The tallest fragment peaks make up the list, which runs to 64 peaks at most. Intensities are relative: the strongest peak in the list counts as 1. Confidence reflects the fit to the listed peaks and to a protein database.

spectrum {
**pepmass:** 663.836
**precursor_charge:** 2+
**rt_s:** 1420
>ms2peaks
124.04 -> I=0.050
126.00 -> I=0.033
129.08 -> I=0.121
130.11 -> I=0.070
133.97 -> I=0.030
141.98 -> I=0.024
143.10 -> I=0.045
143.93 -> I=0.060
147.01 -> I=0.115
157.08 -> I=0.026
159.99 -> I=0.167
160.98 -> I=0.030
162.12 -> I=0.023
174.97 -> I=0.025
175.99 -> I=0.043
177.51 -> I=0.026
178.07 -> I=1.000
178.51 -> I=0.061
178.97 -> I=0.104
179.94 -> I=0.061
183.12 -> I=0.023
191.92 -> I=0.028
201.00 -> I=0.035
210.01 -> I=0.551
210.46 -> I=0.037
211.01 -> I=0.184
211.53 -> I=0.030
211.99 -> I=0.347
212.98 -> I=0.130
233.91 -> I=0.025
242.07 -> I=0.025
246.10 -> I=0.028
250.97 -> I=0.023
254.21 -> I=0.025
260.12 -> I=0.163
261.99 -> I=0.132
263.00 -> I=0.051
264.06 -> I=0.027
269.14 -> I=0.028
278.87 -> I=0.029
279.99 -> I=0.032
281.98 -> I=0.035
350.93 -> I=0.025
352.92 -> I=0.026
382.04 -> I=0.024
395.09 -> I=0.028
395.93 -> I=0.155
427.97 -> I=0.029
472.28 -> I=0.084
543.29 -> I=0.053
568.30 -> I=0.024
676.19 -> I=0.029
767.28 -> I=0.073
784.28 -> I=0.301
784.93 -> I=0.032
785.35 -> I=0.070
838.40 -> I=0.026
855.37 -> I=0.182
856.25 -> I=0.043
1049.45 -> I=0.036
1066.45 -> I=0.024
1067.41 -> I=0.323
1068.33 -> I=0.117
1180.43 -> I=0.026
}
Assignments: b(10) 1067.41; b(7) 784.28; b(8) 855.37; y(2) 260.12; a(1) or y(1)-H2O 129.08; b(10) 13C 1068.33; y(1) 147.01; y(4) 472.28; b(7)-NH3 767.28; y(5) 543.29; b(8) 13C 856.25; b(10)-H2O 1049.45; b(11) 1180.43; b(8)-NH3 838.40; b(2) 254.21; y(2)-H2O 242.07; b(3) 382.04; b(5) 568.30
Interpretation: RPQGETN[Deamidated]APDLK (very likely, 95%)
Modifications: deamidation on N7; Molecular formula: C55H91N17O21; Monoisotopic mass: 1325.6575 Da; Matched intensity: 30%; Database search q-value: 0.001; Measured neutral mass: 1325.657 Da; Order not fixed by the main ion series: R1-P2, G4-E5, T6-N7, P9-D10

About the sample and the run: Digestion of the proteins employed trypsin. Precursor fragmentation: HCD. Fragment m/z values are accurate only to about 0.5.